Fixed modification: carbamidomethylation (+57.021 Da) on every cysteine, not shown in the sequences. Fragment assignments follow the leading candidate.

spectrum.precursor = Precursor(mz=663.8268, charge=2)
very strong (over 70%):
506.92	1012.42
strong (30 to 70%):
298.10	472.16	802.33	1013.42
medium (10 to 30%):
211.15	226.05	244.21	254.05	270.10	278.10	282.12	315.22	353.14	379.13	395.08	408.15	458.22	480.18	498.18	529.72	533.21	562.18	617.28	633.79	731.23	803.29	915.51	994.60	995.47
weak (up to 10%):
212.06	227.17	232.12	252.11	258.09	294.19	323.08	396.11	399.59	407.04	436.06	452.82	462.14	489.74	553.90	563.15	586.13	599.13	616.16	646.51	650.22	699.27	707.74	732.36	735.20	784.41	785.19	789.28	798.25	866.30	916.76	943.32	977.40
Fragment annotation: y2 278.10, b3-NH3 298.10, b3 315.22, y3 379.13, b4-NH3 395.08, y8++ 458.22, y4 480.18, y9++ 506.92, y5 617.28, y6 731.23, y6 M+1 732.36, y7-H2O 784.41, y7 802.33, y7 M+1 803.29, y8 915.51, y9-NH3 995.47, y9 1012.42, y9 M+1 1013.42
Hits: {"ANEPLANHTTMK": "99%"}
Modified residues: none
Molecular formula: C55H91N17O19S
Matched intensity: 49%
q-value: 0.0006
From protein: UDP-N-acetylenolpyruvoylglucosamine reductase (murB, P18579)
Species: Bacillus subtilis
Precursor neutral mass: 1325.639 Da
Termini: one end was not made by the enzyme
Order not shown by the fragments: A1-E3, M11-K12

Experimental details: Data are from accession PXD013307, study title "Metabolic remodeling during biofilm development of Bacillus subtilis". Material from Bacillus subtilis subsp. subtilis NCIB 3610 = ATCC 6051 = DSM 10 was analysed. Experimental condition: strain: NCIB 3610; material: pellicle biofilm cells; time: 28 h. Digestion of the proteins employed trypsin. Tandem mass spectra were obtained by HCD. The fragment scans are low resolution (about ±0.5 m/z).